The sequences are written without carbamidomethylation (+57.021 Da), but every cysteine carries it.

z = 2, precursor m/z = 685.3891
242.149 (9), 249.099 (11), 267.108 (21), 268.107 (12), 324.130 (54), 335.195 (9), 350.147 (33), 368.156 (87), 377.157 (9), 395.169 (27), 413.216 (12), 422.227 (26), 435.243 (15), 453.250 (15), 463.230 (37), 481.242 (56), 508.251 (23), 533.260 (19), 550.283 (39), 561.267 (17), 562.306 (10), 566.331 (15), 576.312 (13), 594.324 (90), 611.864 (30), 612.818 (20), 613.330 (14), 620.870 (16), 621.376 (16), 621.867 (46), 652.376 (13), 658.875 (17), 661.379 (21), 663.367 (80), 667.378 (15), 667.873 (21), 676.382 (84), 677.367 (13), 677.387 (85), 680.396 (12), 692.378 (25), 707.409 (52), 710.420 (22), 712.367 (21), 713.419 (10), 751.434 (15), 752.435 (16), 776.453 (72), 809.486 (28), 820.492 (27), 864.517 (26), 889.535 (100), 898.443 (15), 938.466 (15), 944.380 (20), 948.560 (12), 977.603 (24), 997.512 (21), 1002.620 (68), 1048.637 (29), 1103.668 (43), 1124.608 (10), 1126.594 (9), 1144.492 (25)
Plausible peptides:
- (ac)-SHTILLLQSTSK, probability 99%
Formula: C60H104N16O20
Monoisotopic mass: 1368.7613 Da
Precursor mass error: +1.7 ppm
Matched intensity: 57%
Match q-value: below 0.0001
Measured neutral mass: 1368.764 Da
Residues the ladder does not order: T10-K12
Matched peaks:
ion	m/z
int. LQ	242.149
b2-H2O+	249.099
b2+	267.108
y3+	335.195
b3-H2O+	350.147
b3+	368.156
y4+	422.227
b4-H2O+	463.230
b4+	481.242
y5-NH3+	533.260
y5+	550.283
a5+	566.331
b5-H2O+	576.312
b5+	594.324
y11-H2O++	611.864
y11++	620.870
y11++ 13C	621.376
y6+	663.367
parent-H2O++	676.382
b6+	707.409
y7+	776.453
b7+	820.492
y8+	889.535
b8+	948.560
y9+	1002.620
y10+	1103.668
Probably co-isolated: VFDAQVAIIEHK (2+), giving y3+ 413.216, b5+ 561.267, y6+ 710.420, y7+ 809.486

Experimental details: The sample was taken from Adineta vaga. Experimental condition: material: whole animal soluble protein extract. The digest was prepared with trypsin. Acquisition was done on timsTOF Pro.